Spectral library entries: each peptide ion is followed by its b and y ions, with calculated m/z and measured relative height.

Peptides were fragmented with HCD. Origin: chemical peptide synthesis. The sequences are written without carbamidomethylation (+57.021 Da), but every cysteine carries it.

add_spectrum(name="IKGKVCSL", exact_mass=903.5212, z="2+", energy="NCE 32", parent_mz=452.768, data=[(132.102, 80, "y(1)"), (219.134, 90, "y(2)"), (242.186, 60, "b(2)"), (343.705, 10, "b(6)²⁺"), (379.165, 200, "y(3)"), (387.221, 30, "b(7)²⁺"), (396.226, 450, "y(7)²⁺"), (427.303, 20, "b(4)"), (478.233, 60, "y(4)"), (526.371, 20, "b(5)"), (606.328, 40, "y(5)"), (663.349, 999, "y(6)"), (686.402, 30, "b(6)"), (773.434, 50, "b(7)"), (791.444, 579, "y(7)")])

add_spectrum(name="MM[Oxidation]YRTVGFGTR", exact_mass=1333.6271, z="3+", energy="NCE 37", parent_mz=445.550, data=[(175.119, 719, "y(1)"), (240.632, 30, "y(4)²⁺"), (276.167, 70, "y(2)"), (279.083, 50, "b(2)"), (333.188, 480, "y(3)"), (350.151, 30, "b(5)²⁺"), (447.251, 140, "y(8)²⁺"), (480.257, 240, "y(4)"), (528.783, 789, "y(9)²⁺"), (537.278, 999, "y(5)"), (598.248, 60, "b(4)"), (602.301, 130, "y(10)²⁺"), (636.346, 270, "y(6)"), (699.295, 70, "b(5)"), (737.394, 400, "y(7)")])

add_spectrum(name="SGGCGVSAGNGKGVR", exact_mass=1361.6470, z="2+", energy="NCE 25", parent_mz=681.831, data=[(518.203, 333, "b(6)"), (609.804, 166, "y(13)²⁺"), (687.390, 333, "y(7)"), (845.459, 999, "y(9)"), (1001.549, 166, "y(11)")])

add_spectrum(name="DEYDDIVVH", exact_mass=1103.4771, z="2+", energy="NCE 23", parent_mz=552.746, data=[(156.077, 140, "y(1)"), (245.077, 819, "b(2)"), (255.145, 110, "y(2)"), (354.214, 150, "y(3)"), (408.140, 90, "b(3)"), (430.711, 210, "y(7)²⁺"), (467.298, 80, "y(4)"), (523.167, 40, "b(4)"), (582.325, 200, "y(5)"), (638.194, 40, "b(5)"), (697.352, 559, "y(6)"), (751.278, 30, "b(6)"), (850.346, 10, "b(7)"), (860.415, 999, "y(7)")])

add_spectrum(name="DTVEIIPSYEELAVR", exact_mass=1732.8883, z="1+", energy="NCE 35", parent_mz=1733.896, data=[(175.119, 809, "y(1)"), (217.082, 60, "b(2)"), (274.187, 100, "y(2)"), (316.150, 160, "b(3)"), (345.224, 140, "y(3)"), (445.193, 999, "b(4)"), (458.309, 659, "y(4)"), (558.277, 549, "b(5)"), (587.351, 539, "y(5)"), (671.361, 90, "b(6)"), (716.394, 100, "y(6)"), (879.457, 120, "y(7)"), (966.489, 20, "y(8)"), (1063.542, 420, "y(9)"), (1176.626, 130, "y(10)"), (1289.710, 440, "y(11)"), (1418.753, 40, "y(12)"), (1517.821, 50, "y(13)"), (1618.869, 879, "y(14)")])

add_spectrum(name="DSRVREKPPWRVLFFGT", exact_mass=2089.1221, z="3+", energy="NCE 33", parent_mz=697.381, data=[(120.066, 500, "y(1)"), (177.087, 250, "y(2)"), (372.193, 250, "b(6)²⁺"), (436.241, 999, "b(7)²⁺"), (610.335, 250, "y(10)²⁺")])

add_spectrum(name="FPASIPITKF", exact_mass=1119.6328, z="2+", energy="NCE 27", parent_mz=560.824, data=[(166.086, 50, "y(1)"), (245.128, 200, "b(2)"), (294.181, 130, "y(2)"), (316.166, 80, "b(3)"), (395.229, 110, "y(3)"), (403.198, 60, "b(4)"), (478.284, 80, "b(9)²⁺"), (487.289, 999, "y(9)²⁺"), (508.313, 10, "y(4)"), (516.282, 150, "b(5)"), (605.366, 519, "y(5)"), (613.334, 10, "b(6)"), (718.450, 70, "y(6)"), (726.419, 80, "b(7)"), (805.482, 190, "y(7)"), (827.466, 70, "b(8)"), (876.519, 450, "y(8)"), (955.561, 30, "b(9)"), (973.572, 120, "y(9)")])

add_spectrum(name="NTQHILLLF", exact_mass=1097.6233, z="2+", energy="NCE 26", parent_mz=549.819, data=[(166.086, 509, "y(1)"), (216.098, 20, "b(2)"), (279.170, 430, "y(2)"), (354.195, 50, "b(6)²⁺"), (392.254, 40, "y(3)"), (410.737, 110, "b(7)²⁺"), (467.279, 60, "b(8)²⁺"), (481.215, 30, "b(4)"), (594.299, 110, "b(5)"), (707.383, 330, "b(6)"), (820.468, 999, "b(7)"), (933.552, 400, "b(8)")])

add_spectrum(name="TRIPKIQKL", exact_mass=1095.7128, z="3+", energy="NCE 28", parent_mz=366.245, data=[(132.102, 190, "y(1)"), (186.124, 10, "b(3)²⁺"), (234.650, 20, "b(4)²⁺"), (251.173, 70, "y(4)²⁺"), (258.156, 440, "b(2)"), (260.197, 270, "y(2)"), (298.698, 60, "b(5)²⁺"), (355.240, 160, "b(6)²⁺"), (363.747, 120, "y(6)²⁺"), (371.240, 999, "b(3)"), (388.255, 160, "y(3)"), (419.269, 80, "b(7)²⁺"), (420.289, 10, "y(7)²⁺"), (468.293, 60, "b(4)"), (483.316, 290, "b(8)²⁺"), (498.340, 30, "y(8)²⁺"), (501.340, 190, "y(4)"), (596.388, 500, "b(5)"), (629.434, 70, "y(5)"), (709.472, 140, "b(6)"), (726.487, 50, "y(6)"), (837.531, 130, "b(7)")])

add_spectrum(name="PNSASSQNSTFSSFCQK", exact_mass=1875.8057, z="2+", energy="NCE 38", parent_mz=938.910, data=[(147.113, 110, "y(1)"), (212.103, 999, "b(2)"), (275.171, 210, "y(2)"), (299.135, 749, "b(3)"), (370.172, 190, "b(4)"), (435.202, 789, "y(3)"), (457.204, 80, "b(5)"), (544.236, 60, "b(6)"), (582.270, 420, "y(4)"), (669.302, 450, "y(5)"), (672.295, 100, "b(7)"), (756.334, 569, "y(6)"), (786.338, 50, "b(8)"), (873.370, 50, "b(9)"), (903.403, 290, "y(7)"), (974.417, 20, "b(10)"), (1004.451, 180, "y(8)"), (1091.483, 200, "y(9)"), (1205.526, 140, "y(10)"), (1333.584, 20, "y(11)"), (1420.616, 60, "y(12)"), (1507.648, 50, "y(13)")])

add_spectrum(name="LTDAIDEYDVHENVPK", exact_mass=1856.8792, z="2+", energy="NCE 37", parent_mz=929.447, data=[(147.113, 180, "y(1)"), (215.139, 270, "b(2)"), (244.166, 999, "y(2)"), (330.166, 859, "b(3)"), (343.234, 60, "y(3)"), (401.203, 500, "b(4)"), (457.277, 110, "y(4)"), (514.287, 30, "b(5)"), (550.772, 30, "y(9)²⁺"), (586.320, 140, "y(5)"), (615.293, 20, "y(10)²⁺"), (629.314, 20, "b(6)"), (672.807, 30, "y(11)²⁺"), (723.378, 270, "y(6)"), (822.447, 130, "y(7)"), (937.474, 110, "y(8)"), (1036.447, 20, "b(9)"), (1100.537, 80, "y(9)"), (1229.580, 80, "y(10)"), (1272.574, 30, "b(11)"), (1344.607, 170, "y(11)"), (1401.617, 30, "b(12)"), (1457.691, 40, "y(12)"), (1515.660, 50, "b(13)"), (1528.728, 20, "y(13)"), (1614.728, 10, "b(14)")])

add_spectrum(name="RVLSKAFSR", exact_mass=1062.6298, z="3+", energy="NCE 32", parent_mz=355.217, data=[(175.119, 669, "y(1)"), (256.177, 220, "b(2)"), (262.151, 260, "y(2)"), (304.679, 30, "y(5)²⁺"), (328.216, 110, "b(6)²⁺"), (369.261, 270, "b(3)"), (409.219, 629, "y(3)"), (456.293, 310, "b(4)"), (480.257, 999, "y(4)"), (584.388, 140, "b(5)"), (608.352, 70, "y(5)"), (695.383, 50, "y(6)")])

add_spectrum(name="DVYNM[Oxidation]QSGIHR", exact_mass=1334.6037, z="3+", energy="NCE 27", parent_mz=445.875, data=[(156.593, 40, "y(2)²⁺"), (175.119, 661, "y(1)"), (215.103, 729, "b(2)"), (241.645, 27, "y(4)²⁺"), (285.161, 54, "y(5)²⁺"), (312.178, 648, "y(2)"), (349.191, 27, "y(6)²⁺"), (378.166, 27, "b(3)"), (422.708, 500, "y(7)²⁺"), (425.262, 149, "y(3)"), (479.730, 716, "y(8)²⁺"), (482.283, 702, "y(4)"), (561.261, 904, "y(9)²⁺"), (569.315, 999, "y(5)"), (697.374, 742, "y(6)"), (844.409, 257, "y(7)"), (958.452, 40, "y(8)")])

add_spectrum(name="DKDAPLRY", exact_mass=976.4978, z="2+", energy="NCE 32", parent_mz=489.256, data=[(182.081, 80, "y(1)"), (244.129, 110, "b(2)"), (274.663, 10, "y(4)²⁺"), (310.182, 10, "y(5)²⁺"), (338.182, 30, "y(2)"), (359.156, 150, "b(3)"), (398.719, 30, "b(7)²⁺"), (430.193, 50, "b(4)"), (431.743, 110, "y(7)²⁺"), (451.266, 30, "y(3)"), (548.319, 579, "y(4)"), (619.356, 829, "y(5)"), (734.383, 999, "y(6)")])